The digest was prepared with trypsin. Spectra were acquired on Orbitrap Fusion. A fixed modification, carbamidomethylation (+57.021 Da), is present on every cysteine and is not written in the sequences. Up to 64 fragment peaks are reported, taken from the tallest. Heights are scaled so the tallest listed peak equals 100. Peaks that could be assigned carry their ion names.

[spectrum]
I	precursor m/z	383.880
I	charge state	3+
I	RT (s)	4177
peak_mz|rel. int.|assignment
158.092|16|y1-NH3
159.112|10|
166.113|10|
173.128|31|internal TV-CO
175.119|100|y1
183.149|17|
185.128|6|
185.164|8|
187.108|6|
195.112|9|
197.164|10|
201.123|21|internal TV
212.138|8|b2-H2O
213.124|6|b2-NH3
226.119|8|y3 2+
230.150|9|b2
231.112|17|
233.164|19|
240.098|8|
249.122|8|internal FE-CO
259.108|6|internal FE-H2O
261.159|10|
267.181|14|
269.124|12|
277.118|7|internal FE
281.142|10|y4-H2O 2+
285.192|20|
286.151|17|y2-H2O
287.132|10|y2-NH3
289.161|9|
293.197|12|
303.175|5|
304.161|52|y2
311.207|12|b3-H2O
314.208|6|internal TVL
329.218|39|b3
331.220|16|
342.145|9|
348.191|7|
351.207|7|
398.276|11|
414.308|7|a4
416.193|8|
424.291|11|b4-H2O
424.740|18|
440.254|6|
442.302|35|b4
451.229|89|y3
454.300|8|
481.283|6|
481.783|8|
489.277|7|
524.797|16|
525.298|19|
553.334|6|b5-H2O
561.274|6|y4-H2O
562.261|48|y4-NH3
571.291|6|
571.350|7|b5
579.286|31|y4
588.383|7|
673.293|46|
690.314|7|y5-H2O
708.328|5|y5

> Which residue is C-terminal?
Arginine, symbol R.

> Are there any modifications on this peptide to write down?
The answer is no.

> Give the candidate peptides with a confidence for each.
KTVLEQFER
Probability: 99%
Other possibilities: none

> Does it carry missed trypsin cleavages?
The count is 1, after K1.

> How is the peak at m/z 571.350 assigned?
The ion observed at m/z 571.350 is b5. It represents the first 5 residues (KTVLE), charge 1+.